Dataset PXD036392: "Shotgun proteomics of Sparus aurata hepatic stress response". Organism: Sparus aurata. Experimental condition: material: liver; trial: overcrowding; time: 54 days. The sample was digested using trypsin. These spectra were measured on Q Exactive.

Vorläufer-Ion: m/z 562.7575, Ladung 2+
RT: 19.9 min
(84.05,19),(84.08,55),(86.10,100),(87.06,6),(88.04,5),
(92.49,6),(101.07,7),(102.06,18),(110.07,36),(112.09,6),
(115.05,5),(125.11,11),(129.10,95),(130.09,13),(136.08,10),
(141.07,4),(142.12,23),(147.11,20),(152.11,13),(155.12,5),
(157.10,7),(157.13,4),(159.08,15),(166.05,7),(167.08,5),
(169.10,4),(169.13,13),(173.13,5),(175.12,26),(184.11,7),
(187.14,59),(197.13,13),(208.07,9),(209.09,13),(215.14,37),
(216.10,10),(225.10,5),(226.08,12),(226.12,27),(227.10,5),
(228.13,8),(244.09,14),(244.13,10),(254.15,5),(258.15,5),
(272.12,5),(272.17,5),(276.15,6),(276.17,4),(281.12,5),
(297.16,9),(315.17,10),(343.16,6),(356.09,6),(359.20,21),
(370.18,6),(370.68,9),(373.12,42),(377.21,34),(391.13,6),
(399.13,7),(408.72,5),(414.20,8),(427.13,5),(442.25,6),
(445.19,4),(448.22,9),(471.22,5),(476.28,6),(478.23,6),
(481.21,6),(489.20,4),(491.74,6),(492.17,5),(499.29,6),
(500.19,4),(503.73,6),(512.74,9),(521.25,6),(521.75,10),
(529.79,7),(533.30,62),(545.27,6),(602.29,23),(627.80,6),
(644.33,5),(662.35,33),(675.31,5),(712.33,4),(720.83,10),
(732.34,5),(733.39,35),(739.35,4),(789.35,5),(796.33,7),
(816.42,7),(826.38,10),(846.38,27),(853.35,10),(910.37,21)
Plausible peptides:
- LTGGGGGM[Oxidation]MAEK | fairly high
- LTGGGGGMM[Oxidation]AEK | very low
Same sequence; the site is what is uncertain.
Formula: C44H77N13O17S2
Explained intensity: 39%
Backbone bonds with an ion: 6 of 11
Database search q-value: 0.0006
Species: Sparus aurata
Residues whose order the peaks leave open: L1-T2, G5-M8, M9-A10
Peak assignments, assuming the first:
| m/z | ion |
|---|---|
| 84.05 | immonium E-H2O |
| 84.08 | immonium K-NH3 |
| 86.10 | immonium L/I |
| 102.06 | immonium E |
| 129.10 | y1-H2O |
| 130.09 | y1-NH3 |
| 147.11 | y1 |
| 187.14 | a2 |
| 197.13 | b2-H2O |
| 215.14 | b2 |
| 216.10 | internal TGG |
| 254.15 | b3-H2O |
| 258.15 | y2-H2O |
| 276.15 | y2 |
| 478.23 | y4 |
| 675.31 | y7-CH4SO |
| 732.34 | y8-CH4SO |
| 789.35 | y9-CH4SO |
| 796.33 | y8 |
| 846.38 | y10-CH4SO |
| 853.35 | y9 |
| 910.37 | y10 |
Further peaks fit a co-eluting peptide: ENM[Oxidation]AEGVTTR [z=2] - y1 175.12, b2 244.09, y2 276.17, y3 377.21, b3 391.13, y4 476.28, y5 533.30, y6 662.35, y7 733.39